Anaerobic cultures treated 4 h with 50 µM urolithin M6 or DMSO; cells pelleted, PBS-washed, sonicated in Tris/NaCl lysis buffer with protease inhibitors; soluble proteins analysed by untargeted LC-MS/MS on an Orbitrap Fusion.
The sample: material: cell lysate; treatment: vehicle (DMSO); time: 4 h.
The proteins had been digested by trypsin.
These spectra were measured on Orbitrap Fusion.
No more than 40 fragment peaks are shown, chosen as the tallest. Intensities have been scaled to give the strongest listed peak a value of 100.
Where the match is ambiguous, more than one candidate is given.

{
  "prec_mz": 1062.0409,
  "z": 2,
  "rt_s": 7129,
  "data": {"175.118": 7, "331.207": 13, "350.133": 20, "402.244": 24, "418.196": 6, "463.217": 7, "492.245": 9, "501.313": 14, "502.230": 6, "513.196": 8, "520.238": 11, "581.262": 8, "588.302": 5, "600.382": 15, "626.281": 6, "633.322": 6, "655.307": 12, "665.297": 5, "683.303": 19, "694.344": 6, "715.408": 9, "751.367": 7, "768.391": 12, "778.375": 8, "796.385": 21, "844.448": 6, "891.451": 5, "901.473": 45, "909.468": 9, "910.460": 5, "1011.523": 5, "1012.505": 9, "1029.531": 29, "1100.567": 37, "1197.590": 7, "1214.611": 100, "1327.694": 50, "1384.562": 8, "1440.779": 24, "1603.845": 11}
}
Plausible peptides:
  GIYGEYLINAQGEDVVAGVR	99%
Molecular formula: C94H147N25O31
Error: -1.1 ppm
Intensity explained: 91%
Precursor neutral mass: 2122.067 Da
Order not shown by the fragments: G1-E5, G18-V19
Labelled peaks: 1214.611: y12, 1327.694: y13, 901.473: y9, 1100.567: y11, 1029.531: y10, 1440.779: y14, 402.244: y4, 796.385: b7, 350.133: internal YGE, 683.303: b6, 600.382: y6, 501.313: y5, 331.207: y3, 768.391: a7, 655.307: a6, 1603.845: y15, 520.238: b5, 909.468: b8, 715.408: y7, 1012.505: y10-NH3, 492.245: a5, 513.196: internal YGEY, 778.375: b7-H2O, 175.118: y1, 463.217: internal IYGE, 1197.590: y12-NH3, 844.448: y8, 502.230: b5-H2O, 665.297: b6-H2O, 1011.523: y10-H2O, 891.451: b8-H2O